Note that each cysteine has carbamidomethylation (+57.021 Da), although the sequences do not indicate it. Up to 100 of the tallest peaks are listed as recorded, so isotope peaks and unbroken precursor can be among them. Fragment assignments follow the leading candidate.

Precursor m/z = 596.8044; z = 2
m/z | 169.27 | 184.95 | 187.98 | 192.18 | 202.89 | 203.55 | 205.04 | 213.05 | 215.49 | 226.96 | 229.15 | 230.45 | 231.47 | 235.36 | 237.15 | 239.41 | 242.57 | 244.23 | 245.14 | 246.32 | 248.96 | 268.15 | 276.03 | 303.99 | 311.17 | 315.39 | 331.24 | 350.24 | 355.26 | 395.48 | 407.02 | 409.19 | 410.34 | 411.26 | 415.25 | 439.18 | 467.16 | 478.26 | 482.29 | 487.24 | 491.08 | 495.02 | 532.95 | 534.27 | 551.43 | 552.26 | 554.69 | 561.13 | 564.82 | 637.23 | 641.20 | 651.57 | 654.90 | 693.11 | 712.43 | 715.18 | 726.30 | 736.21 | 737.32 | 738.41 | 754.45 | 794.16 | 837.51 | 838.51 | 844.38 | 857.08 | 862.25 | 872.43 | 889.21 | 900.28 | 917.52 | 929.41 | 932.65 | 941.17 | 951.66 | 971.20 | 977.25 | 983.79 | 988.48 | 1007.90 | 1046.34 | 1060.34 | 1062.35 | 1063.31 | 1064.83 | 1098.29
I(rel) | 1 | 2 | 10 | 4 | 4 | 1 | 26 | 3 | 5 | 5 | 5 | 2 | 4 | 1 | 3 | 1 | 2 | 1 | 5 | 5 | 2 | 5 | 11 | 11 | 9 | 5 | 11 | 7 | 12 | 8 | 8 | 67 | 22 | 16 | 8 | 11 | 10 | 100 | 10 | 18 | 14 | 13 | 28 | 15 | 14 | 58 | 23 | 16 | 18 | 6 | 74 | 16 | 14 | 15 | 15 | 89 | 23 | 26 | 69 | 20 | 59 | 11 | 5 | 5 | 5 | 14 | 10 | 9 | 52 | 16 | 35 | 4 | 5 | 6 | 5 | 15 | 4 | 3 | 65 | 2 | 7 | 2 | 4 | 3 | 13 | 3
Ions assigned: 331.24 y3 | 478.26 y4 | 641.20 y5 | 754.45 y6 | 917.52 y7 | 532.95 y8^2+ | 276.03 b3 | 439.18 b4 | 552.26 b5 | 534.27 b5-18 | 844.38 b7-18
Proposed peptide: GAFYIYFPSK (confident)
PTMs: none
Bond coverage: 6 of 9
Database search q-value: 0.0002
Protein: Uncharacterized HTH-type transcriptional regulator YuxN (yuxN, P40950)
Residues: 38-47
Taxon: Bacillus subtilis
Neutral mass: 1191.594 Da
Order taken from the database: G1-A2, P8-K10

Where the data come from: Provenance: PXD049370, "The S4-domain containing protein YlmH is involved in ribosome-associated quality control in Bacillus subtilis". The material is from Bacillus subtilis subsp. subtilis str. 168. Recorded for this sample: strain: 168; material: cells; medium: LB; extract: anti-FLAG affinity pull-down, in-gel tryptic digest. Protein cleavage by trypsin. Spectra were acquired on Q Exactive Plus. Low-resolution MS/MS; allow 0.5 m/z on fragment masses.